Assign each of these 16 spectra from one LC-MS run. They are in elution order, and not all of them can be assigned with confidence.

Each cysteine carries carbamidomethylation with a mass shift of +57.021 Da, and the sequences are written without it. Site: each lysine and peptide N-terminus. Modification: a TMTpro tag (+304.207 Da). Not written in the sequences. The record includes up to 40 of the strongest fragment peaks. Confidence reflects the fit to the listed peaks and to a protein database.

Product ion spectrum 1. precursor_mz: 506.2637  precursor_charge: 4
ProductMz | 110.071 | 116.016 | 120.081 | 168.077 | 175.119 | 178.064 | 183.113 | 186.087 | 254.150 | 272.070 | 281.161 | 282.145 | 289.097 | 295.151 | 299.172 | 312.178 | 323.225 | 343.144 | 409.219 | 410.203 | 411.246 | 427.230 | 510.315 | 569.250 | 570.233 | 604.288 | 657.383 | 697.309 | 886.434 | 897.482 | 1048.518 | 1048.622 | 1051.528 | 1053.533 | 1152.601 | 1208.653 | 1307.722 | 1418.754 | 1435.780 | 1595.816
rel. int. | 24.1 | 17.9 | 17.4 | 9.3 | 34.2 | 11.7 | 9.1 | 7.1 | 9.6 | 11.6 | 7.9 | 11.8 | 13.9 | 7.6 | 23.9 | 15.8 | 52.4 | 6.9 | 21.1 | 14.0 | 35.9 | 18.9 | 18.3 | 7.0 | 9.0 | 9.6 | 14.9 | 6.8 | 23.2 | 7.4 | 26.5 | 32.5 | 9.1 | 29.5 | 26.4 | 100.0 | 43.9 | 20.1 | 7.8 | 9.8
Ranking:
#1 QGLQCQVCSFVVHR, high
Mass error: -0.1 ppm; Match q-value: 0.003; Protein match: Protein kinase C gamma type (Prkcg, P63319); Position in protein: 62-75; Residues the ladder does not order: Q1-S9
Fragment ions: 411.246 y3 | 175.119 y1 | 110.071 imm. H | 299.172 GLQ internal | 886.434 y7-H2O | 510.315 y4 | 120.081 imm. F | 312.178 y2 | 657.383 y5 | 295.151 y2-NH3

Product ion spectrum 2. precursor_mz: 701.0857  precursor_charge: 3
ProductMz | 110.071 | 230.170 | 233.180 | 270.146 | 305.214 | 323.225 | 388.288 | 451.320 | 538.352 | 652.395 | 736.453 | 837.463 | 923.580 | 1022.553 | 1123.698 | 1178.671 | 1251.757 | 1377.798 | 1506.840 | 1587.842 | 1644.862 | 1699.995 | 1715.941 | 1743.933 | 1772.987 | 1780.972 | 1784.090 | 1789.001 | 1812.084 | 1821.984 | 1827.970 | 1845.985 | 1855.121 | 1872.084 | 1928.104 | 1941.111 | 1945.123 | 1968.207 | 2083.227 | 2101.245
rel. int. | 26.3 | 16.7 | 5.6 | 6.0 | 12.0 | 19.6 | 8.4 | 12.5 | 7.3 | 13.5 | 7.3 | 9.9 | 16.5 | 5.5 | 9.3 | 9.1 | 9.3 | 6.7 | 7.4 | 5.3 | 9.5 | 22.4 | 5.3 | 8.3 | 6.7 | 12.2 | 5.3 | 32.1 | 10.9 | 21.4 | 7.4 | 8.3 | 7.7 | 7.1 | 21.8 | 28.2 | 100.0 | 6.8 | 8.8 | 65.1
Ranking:
#1 AKDSLQNGKLD, high
Mass error: -0.4 ppm; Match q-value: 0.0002; Protein match: TLC domain containing 4 (Tlcd4, D4AAE5); Position in protein: 253-263; Residues the ladder does not order: A1-D3, S4-L5, G8-K9
Fragment ions: 2101.245 parent | 923.580 b3 | 305.214 tag ion | 1251.757 b6 | 1123.698 b5 | 1178.671 y8 | 1855.121 b9 | 736.453 y4 | 1968.207 b10

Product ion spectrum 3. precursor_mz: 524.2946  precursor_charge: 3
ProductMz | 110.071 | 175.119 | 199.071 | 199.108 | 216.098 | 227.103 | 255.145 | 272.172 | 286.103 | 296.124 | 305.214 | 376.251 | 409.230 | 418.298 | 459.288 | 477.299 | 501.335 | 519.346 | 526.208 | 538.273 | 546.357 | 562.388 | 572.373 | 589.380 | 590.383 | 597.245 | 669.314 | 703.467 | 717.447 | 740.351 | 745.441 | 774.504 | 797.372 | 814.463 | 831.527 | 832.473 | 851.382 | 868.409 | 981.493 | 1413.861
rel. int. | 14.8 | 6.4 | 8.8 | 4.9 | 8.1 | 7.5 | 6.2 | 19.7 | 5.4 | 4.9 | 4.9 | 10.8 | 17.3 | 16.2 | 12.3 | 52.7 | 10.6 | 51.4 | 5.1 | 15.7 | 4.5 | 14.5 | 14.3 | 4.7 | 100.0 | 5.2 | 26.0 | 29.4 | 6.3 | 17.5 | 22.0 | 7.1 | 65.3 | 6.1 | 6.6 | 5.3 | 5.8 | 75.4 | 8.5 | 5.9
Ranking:
#1 ATLIAGAMEHPR, very high
Mass error: -0.1 ppm; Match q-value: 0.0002; Residues the ladder does not order: none
Fragment ions: 590.383 b3 | 868.409 y8 | 797.372 y7 | 477.299 b2 | 703.467 b4 | 669.314 y5 | 272.172 y2 | 740.351 y6 | 409.230 y3 | 538.273 y4 | 110.071 imm. H | 562.388 a3 | 572.373 b3-H2O | 459.288 b2-H2O | 376.251 b1 | 981.493 y9 | 774.504 b5 | 831.527 b6 | 175.119 y1 | 255.145 y2-NH3 | 851.382 y8-NH3 | 305.214 tag ion

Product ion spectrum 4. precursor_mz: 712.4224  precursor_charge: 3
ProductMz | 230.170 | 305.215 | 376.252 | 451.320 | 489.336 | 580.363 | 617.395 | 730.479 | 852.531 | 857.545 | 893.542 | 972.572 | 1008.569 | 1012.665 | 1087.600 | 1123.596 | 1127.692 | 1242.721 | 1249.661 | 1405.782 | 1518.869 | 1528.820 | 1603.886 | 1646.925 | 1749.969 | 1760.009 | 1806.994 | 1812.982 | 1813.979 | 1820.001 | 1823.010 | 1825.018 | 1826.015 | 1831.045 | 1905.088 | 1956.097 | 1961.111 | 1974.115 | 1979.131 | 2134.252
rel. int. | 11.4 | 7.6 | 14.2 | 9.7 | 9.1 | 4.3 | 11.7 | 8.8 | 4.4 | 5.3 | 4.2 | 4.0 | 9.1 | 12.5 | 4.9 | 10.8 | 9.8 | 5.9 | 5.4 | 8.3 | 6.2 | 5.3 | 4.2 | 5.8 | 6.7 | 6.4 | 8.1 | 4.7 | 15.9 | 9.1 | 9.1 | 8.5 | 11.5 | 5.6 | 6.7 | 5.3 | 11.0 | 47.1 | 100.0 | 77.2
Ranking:
#1 AIQLYDDKEK, very high
Mass error: -0.1 ppm; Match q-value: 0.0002; Protein match: ubiquitinyl hydrolase 1 (Otulin, B0BMY6); Position in protein: 241-250; Residues the ladder does not order: none
Fragment ions: 376.252 b1 | 1012.665 y3 | 617.395 b3 | 1123.596 b7 | 1127.692 y4 | 451.320 y1 | 1008.569 b6 | 489.336 b2 | 730.479 b4 | 1405.782 y6 | 305.215 tag ion | 1760.009 y9 | 1518.869 y7 | 1242.721 y5 | 1646.925 y8 | 580.363 y2 | 893.542 b5

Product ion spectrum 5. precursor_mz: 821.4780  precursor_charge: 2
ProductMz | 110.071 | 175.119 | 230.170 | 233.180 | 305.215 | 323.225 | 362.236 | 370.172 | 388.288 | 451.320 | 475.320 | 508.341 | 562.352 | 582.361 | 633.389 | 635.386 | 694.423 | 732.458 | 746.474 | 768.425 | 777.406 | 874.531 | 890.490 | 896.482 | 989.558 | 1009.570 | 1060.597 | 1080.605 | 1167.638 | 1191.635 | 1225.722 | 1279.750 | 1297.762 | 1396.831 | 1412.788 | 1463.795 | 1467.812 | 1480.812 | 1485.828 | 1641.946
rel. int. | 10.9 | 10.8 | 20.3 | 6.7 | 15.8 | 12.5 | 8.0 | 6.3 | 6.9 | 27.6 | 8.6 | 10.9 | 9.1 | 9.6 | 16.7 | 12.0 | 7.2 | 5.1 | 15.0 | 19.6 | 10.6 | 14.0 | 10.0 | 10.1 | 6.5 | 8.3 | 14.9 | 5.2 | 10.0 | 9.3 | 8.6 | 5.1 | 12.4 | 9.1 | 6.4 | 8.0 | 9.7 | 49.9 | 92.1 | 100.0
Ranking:
#1 GISALQGEMK, very high
Mass error: -0.1 ppm; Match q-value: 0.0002; Protein match: Conserved oligomeric Golgi complex subunit 1 (Cog1, A0A8I6AFV4); Position in protein: 328-337; Residues the ladder does not order: G7-E8
Fragment ions: 1641.946 parent | 451.320 y1 | 768.425 y4 | 633.389 b4 | 305.215 tag ion | 746.474 b5 | 1060.597 b8 | 874.531 b6 | 896.482 y5 | 1167.638 y8 | 582.361 y2 | 1191.635 b9 | 562.352 b3 | 475.320 b2 | 1009.570 y6 | 362.236 b1 | 1080.605 y7

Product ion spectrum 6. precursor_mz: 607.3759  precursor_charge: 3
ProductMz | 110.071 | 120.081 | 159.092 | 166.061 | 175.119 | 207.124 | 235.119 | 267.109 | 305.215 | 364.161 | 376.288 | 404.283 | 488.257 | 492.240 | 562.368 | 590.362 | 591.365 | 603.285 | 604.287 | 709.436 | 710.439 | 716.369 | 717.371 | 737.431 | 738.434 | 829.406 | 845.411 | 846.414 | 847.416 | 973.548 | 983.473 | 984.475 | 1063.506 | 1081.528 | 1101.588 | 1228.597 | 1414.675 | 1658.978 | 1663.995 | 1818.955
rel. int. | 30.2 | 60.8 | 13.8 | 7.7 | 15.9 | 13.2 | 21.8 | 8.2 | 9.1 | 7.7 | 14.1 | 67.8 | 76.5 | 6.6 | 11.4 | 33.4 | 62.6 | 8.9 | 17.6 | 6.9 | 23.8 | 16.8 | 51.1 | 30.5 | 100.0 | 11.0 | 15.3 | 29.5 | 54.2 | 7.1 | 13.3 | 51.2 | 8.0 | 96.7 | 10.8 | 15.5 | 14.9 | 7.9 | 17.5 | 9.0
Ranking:
#1 IEVVLPEKER, low
Fragment ions: 175.119 y1 | 305.215 tag ion

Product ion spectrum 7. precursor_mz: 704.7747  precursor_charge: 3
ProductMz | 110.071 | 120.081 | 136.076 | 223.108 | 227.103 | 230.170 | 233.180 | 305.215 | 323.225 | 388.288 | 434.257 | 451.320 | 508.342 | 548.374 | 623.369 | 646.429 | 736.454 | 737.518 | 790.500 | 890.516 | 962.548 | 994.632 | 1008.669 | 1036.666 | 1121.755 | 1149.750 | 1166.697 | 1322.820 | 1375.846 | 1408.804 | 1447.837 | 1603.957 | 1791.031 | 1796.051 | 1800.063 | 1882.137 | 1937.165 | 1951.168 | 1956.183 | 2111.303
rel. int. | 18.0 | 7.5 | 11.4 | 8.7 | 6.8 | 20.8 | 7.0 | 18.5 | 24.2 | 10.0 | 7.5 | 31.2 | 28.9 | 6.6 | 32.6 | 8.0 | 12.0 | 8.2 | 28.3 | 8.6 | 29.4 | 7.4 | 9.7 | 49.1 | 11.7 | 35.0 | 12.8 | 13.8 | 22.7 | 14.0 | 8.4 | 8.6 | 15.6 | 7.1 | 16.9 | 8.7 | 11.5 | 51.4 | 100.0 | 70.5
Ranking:
#1 ELTLEKPELK, high
Mass error: -0.0 ppm; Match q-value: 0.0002; Protein match: Spectrin beta chain, non-erythrocytic 2 (Sptbn2, Q9QWN8); Position in protein: 1342-1351; Residues the ladder does not order: L2-E5, P7-L9
Fragment ions: 451.320 y1 | 790.500 y4 | 305.215 tag ion | 1322.820 b6 | 890.516 b5 | 434.257 b1

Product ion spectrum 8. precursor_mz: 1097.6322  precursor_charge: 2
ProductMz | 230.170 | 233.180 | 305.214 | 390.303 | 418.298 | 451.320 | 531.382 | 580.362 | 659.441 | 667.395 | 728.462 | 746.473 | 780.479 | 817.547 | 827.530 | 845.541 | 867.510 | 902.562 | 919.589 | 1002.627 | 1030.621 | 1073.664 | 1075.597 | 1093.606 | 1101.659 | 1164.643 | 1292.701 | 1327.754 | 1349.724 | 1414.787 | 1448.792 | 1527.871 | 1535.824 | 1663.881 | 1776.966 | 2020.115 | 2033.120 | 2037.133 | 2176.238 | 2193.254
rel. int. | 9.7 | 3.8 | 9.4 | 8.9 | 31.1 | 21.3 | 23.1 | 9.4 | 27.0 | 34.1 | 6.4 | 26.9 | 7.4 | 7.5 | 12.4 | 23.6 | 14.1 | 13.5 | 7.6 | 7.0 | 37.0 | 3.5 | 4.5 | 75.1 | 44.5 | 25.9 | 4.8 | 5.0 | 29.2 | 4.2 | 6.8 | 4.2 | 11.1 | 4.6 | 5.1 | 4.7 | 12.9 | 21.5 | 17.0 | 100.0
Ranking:
#1 LLQSVGQAPESISEK, very high
Mass error: -0.2 ppm; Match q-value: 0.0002; Residues the ladder does not order: P9-E10
Fragment ions: 1093.606 y7 | 1101.659 b8 | 1030.621 b7 | 667.395 y3 | 418.298 b1 | 1349.724 y10 | 659.441 b3 | 746.473 b4 | 1164.643 y8 | 845.541 b5 | 531.382 b2 | 451.320 y1 | 867.510 y5 | 902.562 b6 | 827.530 b5-H2O | 1535.824 y12 | 305.214 tag ion | 580.362 y2 | 390.303 a1 | 817.547 a5 | 780.479 y4 | 1002.627 a7 | 1448.792 y11 | 728.462 b4-H2O | 1776.966 y14 | 1327.754 b10 | 1292.701 y9 | 1663.881 y13 | 1075.597 y7-H2O | 1414.787 b11 | 1527.871 b12 | 1073.664 a8

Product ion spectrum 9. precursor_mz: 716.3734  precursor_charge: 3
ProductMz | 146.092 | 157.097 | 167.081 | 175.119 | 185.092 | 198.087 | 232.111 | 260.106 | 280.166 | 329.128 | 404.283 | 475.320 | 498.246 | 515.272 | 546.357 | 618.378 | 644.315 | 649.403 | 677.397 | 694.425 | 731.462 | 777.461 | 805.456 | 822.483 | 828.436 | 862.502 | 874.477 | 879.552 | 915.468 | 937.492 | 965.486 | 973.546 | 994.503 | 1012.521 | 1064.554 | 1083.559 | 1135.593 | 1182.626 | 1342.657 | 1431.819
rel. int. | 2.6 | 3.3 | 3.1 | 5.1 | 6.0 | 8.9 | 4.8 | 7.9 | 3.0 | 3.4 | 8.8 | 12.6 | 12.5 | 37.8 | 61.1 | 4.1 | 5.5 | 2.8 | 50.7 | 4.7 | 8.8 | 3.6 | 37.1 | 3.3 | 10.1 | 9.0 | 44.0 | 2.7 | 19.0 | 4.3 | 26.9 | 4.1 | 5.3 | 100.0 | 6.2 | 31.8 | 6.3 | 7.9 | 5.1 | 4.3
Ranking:
#1 VAAMQCVAPSIAEPGWR, very high
Mass error: -0.2 ppm; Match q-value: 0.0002; Protein match: Trafficking protein particle complex subunit 9 (Trappc9, E9PU02); Position in protein: 401-417; Residues the ladder does not order: I11-A12, P14-W16
Fragment ions: 1012.521 y9 | 546.357 b3 | 677.397 b4 | 515.272 y4 | 805.456 b5 | 1083.559 y10 | 965.486 b6 | 915.468 y8 | 475.320 b2 | 498.246 y4-NH3 | 828.436 y7 | 404.283 b1 | 260.106 MQ internal | 1182.626 y11 | 1135.593 b8 | 1064.554 b7 | 185.092 PS internal | 644.315 y5 | 994.503 y9-H2O | 175.119 y1 | 1342.657 y12 | 232.111 MQ-CO internal | 937.492 a6 | 777.461 a5 | 157.097 PS-CO internal | 167.081 PS-H2O internal | 649.403 a4

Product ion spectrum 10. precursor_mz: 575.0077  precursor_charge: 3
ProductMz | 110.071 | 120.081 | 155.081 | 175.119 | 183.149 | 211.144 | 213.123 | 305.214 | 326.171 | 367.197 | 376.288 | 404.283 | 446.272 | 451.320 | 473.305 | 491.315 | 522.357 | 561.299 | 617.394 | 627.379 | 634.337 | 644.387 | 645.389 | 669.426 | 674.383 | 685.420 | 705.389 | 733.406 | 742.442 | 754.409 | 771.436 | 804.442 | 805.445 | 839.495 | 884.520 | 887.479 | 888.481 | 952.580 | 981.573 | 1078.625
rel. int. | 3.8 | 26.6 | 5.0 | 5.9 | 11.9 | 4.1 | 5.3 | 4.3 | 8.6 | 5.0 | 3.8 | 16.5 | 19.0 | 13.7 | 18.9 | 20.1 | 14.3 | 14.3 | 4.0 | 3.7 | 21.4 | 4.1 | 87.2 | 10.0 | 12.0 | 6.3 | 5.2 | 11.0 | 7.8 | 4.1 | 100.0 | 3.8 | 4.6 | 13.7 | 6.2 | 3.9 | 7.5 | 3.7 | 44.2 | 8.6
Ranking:
#1 VSPGPPIPLDIASR, very high
Mass error: +0.7 ppm; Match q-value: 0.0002; Protein match: Human immunodeficiency virus type I enhancer-binding protein 2 homolog (Hivep2, Q00900); Position in protein: 295-308; Residues the ladder does not order: P3-G4, I11-S13
Fragment ions: 771.436 y7 | 645.389 b4 | 981.573 y9 | 491.315 b2 | 446.272 y4 | 473.305 b2-H2O | 404.283 b1 | 561.299 y5 | 839.495 b6 | 674.383 y6 | 183.149 PI-CO internal | 326.171 PLD internal | 1078.625 y10 | 742.442 b5 | 884.520 y8 | 175.119 y1 | 155.081 PG internal | 305.214 tag ion | 211.144 PI internal | 754.409 y7-NH3 | 617.394 a4 | 376.288 a1 | 627.379 b4-H2O | 952.580 b7

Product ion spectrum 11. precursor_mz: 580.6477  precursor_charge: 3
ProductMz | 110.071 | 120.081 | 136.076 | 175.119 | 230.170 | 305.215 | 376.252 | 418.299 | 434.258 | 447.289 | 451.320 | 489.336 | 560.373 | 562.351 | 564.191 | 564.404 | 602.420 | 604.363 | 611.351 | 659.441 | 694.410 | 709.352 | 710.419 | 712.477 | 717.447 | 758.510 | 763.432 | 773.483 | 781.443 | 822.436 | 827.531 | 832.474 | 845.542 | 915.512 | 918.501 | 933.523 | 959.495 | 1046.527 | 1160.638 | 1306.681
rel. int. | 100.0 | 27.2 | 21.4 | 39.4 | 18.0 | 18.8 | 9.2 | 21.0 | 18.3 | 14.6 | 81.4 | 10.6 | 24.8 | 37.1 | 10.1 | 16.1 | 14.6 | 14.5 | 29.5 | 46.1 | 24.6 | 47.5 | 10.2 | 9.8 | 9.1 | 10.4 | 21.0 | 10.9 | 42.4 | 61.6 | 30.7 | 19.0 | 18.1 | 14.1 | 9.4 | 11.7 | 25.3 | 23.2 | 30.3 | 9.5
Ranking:
#1 EFLSHLEEYLR, very high
Mass error: -0.1 ppm; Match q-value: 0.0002; Protein match: Activity-regulated cytoskeleton-associated protein (Arc, Q63053); Position in protein: 219-229; Residues the ladder does not order: F2-L3, E8-L10
Fragment ions: 110.071 imm. H | 822.436 y6 | 709.352 y5 | 781.443 b4 | 175.119 y1 | 1160.638 b7 | 120.081 imm. F | 959.495 y7 | 694.410 b3 | 1046.527 y8 | 136.076 imm. Y | 763.432 b4-H2O | 305.215 tag ion | 434.258 b1 | 1306.681 y10 | 918.501 b5

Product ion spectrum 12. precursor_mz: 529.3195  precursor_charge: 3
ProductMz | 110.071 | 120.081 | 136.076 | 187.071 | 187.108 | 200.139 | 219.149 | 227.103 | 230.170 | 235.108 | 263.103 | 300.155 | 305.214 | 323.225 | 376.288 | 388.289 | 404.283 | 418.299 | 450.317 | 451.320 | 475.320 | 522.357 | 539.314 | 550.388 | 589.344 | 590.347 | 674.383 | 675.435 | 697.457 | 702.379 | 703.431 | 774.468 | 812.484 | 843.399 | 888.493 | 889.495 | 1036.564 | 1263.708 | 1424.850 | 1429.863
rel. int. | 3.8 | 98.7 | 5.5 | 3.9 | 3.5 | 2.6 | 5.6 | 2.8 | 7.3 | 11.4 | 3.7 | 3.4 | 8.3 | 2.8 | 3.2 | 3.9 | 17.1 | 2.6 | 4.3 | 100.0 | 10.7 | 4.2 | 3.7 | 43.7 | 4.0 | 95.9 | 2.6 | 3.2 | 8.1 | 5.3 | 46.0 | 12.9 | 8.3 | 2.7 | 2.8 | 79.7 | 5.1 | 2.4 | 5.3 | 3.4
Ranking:
#1 VADLADFVK, very high
Mass error: -0.4 ppm; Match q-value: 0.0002; Protein match: Mitochondrial intermediate peptidase (Mipep, Q01992); Position in protein: 116-124; Residues the ladder does not order: none
Fragment ions: 451.320 y1 | 120.081 imm. F | 590.347 b3 | 889.495 b6 | 703.431 b4 | 550.388 y2 | 404.283 b1 | 774.468 b5 | 235.108 DF-CO internal | 475.320 b2 | 812.484 y4 | 305.214 tag ion | 697.457 y3 | 1036.564 b7 | 187.071 AD internal | 263.103 DF internal | 300.155 ADL internal | 376.288 a1 | 675.435 a4

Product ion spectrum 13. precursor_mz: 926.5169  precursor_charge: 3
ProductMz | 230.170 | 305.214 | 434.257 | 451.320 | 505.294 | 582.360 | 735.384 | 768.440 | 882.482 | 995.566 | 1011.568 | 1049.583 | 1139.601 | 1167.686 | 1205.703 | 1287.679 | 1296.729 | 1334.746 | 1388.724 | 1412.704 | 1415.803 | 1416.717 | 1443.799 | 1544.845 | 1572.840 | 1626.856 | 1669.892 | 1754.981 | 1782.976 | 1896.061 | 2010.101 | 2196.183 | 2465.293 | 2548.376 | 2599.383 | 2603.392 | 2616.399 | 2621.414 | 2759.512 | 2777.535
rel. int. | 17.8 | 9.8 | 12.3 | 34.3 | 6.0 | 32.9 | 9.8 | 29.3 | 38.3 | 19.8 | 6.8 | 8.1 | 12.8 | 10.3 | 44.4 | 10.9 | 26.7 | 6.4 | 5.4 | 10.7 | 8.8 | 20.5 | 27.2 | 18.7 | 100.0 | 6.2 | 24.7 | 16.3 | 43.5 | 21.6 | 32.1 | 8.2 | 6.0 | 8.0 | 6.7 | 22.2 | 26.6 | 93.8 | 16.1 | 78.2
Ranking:
#1 EATEKEFEPLLNWMK, very high
Mass error: -0.1 ppm; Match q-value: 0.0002; Protein match: Endoplasmin (Hsp90b1, Q66HD0); Position in protein: 609-623; Residues the ladder does not order: T3-E4
Fragment ions: 1572.840 b8 | 2777.535 parent | 1205.703 y7 | 1782.976 b10 | 882.482 y4 | 451.320 y1 | 582.360 y2 | 2010.101 b12 | 768.440 y3 | 1443.799 b7 | 1296.729 b6 | 1669.892 b9 | 1896.061 b11 | 995.566 y5 | 1544.845 a8 | 1754.981 a10 | 434.257 b1 | 1167.686 b5 | 735.384 b4 | 305.214 tag ion | 1415.803 a7 | 2196.183 b13 | 1334.746 y8 | 505.294 b2

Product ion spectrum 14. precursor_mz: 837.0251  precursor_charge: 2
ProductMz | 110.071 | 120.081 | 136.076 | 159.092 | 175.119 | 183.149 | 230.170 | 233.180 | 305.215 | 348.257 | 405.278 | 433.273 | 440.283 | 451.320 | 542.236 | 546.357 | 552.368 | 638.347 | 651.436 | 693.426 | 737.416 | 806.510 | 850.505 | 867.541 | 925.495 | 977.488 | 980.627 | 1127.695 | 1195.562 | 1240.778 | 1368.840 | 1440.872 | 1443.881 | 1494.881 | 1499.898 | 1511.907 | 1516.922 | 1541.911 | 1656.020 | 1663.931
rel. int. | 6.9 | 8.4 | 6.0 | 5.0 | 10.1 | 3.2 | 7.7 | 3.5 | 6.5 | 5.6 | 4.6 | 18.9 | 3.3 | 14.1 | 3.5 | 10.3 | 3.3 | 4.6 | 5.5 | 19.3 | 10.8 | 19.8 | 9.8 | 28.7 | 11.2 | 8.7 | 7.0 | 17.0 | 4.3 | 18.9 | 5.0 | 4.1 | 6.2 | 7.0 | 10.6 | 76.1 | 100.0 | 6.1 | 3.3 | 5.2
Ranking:
#1 QIFIPILQGLAR, high
Mass error: -0.2 ppm; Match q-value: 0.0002; Residues the ladder does not order: P5-A11
Fragment ions: 867.541 y8 | 806.510 b4 | 693.426 b3 | 433.273 b1 | 1240.778 y11 | 1127.695 y10 | 546.357 b2 | 175.119 y1 | 120.081 imm. F | 980.627 y9 | 305.215 tag ion | 405.278 a1

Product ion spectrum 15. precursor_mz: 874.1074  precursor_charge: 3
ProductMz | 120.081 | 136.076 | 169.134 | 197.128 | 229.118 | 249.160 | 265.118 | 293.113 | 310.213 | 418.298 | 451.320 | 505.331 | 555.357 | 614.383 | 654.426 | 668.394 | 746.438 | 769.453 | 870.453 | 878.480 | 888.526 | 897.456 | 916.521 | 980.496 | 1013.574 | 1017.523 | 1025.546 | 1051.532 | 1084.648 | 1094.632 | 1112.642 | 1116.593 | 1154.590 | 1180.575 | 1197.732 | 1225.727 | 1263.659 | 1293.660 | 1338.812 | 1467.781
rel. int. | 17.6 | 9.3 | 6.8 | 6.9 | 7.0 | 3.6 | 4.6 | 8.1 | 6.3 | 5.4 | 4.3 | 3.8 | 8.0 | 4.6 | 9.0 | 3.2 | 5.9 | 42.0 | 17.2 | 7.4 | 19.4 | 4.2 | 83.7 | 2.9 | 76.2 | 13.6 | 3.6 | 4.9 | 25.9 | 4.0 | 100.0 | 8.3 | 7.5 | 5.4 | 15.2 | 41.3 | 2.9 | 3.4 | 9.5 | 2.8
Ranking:
#1 SIYSDFVFLEAM(ox)YNQGFIR, high
Mass error: -0.0 ppm; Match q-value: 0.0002; Residues the ladder does not order: S1-I2, S4-D5, L9-M12, Y13-R19
Fragment ions: 120.081 imm. F | 870.453 b5 | 1017.523 b6 | 136.076 imm. Y | 1116.593 b7 | 1180.575 y10-CH4SO | 1051.532 y9-CH4SO | 897.456 y7 | 505.331 b2 | 1293.660 y11-CH4SO | 668.394 b3 | 1263.659 b8 | 980.496 y8-CH4SO

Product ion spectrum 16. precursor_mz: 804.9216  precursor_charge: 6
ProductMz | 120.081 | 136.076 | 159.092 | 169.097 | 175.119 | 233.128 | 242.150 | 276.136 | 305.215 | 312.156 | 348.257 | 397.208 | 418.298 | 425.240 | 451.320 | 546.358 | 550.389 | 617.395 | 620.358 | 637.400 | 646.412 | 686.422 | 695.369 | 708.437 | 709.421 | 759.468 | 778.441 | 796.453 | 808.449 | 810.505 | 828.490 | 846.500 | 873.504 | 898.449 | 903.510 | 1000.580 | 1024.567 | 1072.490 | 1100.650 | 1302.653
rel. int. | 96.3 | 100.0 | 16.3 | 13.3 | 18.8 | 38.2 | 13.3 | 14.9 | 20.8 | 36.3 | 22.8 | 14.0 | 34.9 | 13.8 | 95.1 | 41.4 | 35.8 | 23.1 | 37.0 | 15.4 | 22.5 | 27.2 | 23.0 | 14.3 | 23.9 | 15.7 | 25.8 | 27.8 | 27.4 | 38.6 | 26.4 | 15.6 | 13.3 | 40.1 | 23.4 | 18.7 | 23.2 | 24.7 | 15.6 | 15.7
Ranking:
#1 LQYSLDYDFQNNQLLVGIIQAAELPALDM(ox)GGTSDPYVK, low
Fragment ions: 136.076 imm. Y | 120.081 imm. F | 451.320 y1 | 546.358 b2 | 810.505 y4 | 550.389 y2 | 418.298 b1 | 796.453 b4 | 778.441 b4-H2O | 709.421 b3 | 1024.567 b6 | 305.215 tag ion | 1302.653 b8 | 276.136 FQ internal | 397.208 PALD internal | 242.150 QL internal | 169.097 PA internal

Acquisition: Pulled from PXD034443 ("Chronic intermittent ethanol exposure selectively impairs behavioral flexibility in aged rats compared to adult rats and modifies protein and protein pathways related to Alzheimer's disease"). In terms of species, the sample is from Rattus norvegicus. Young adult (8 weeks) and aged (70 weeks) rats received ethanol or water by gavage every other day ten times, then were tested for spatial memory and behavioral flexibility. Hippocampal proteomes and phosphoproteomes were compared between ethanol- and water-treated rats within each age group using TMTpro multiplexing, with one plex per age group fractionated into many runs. Protease: trypsin. Acquired on Q Exactive HF.